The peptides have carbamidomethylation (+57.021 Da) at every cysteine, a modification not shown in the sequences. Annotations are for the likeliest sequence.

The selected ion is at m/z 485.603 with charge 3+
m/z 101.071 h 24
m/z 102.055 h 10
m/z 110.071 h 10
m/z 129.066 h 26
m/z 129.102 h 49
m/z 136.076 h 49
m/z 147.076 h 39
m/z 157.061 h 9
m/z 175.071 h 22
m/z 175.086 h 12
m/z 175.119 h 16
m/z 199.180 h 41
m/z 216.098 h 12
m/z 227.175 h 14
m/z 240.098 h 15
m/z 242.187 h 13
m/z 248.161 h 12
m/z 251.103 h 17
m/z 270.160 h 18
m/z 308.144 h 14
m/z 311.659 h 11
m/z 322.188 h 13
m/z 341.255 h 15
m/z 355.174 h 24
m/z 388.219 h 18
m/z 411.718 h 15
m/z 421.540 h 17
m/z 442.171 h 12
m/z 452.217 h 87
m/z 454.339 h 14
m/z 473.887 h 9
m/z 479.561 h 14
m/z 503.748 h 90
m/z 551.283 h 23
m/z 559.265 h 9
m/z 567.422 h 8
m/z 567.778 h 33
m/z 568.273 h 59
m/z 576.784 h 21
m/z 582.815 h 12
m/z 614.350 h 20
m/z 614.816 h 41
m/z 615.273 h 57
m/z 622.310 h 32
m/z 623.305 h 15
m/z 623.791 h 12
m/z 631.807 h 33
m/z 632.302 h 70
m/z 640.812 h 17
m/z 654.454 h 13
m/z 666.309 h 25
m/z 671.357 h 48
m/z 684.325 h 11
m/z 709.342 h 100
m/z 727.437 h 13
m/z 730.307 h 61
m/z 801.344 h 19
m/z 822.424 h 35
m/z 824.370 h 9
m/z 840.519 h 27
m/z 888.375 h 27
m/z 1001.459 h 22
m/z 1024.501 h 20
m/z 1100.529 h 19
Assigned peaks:
248.161 → y(2)+ +TK
452.217 → y(4)+ +GM[Oxidation]
308.144 → y(5)++ +Y
730.307 → y(6)+ +D
801.344 → y(7)+ +A
888.375 → y(8)+ +S
1001.459 → y(9)+ +L
1100.529 → y(10)+ +V
614.816 → y(11)++ +K
671.357 → y(12)++ +L
227.175 → b(2)+ +IL
454.339 → b(4)+ +KV
567.422 → b(5)+ +L
654.454 → b(6)+ +S
840.519 → b(8)+ +AD
129.102 → y(1)-H2O+
388.219 → y(4)-CH4SO+
551.283 → y(5)-CH4SO+
666.309 → y(6)-CH4SO+
582.815 → y(11)-CH4SO++
199.180 → a(2)+
341.255 → int(LKV)
136.076 → Imm-Y
ID: ILKVLSADYGM[Oxidation]TK (0.99)
Modified residues: oxidation on M11 | Formula: C65H111N15O20S | Monoisotopic mass: 1453.7851 Da | Intensity explained: 39% | Backbone bonds with an ion: 10 of 12 | Source protein: Condensin complex subunit 1 (dpy-28, Q9U2M1)

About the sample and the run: The sample originates from Caenorhabditis elegans. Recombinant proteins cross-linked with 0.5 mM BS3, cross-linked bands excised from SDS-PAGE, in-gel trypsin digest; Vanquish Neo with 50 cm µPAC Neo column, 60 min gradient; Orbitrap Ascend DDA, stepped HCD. Conditions of this sample: treatment: BS3 cross-linking; dose: 0.5 mM BS3; extract: in-gel trypsin digest of cross-linked bands. Protein cleavage by trypsin. What were the spectra measured on? Orbitrap Ascend.